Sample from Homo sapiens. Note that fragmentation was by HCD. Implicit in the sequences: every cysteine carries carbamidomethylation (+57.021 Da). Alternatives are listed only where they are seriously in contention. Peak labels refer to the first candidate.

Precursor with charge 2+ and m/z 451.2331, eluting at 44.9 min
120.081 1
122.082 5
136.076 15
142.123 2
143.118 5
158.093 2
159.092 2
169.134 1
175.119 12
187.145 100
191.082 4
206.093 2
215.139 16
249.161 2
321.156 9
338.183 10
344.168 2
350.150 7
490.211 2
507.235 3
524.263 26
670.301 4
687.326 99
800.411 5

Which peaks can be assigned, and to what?
136.076	immonium Y
158.093	y(1)-NH3+
159.092	immonium W
175.119	y(1)+
187.145	a(2)+
215.139	b(2)+
321.156	y(2)-NH3+
338.183	y(2)+
344.168	y(4)++
350.150	int. YW
507.235	y(3)-NH3+
524.263	y(3)+
670.301	y(4)-NH3+
687.326	y(4)+
800.411	y(5)+

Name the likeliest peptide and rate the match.
* TLYWYR - 99%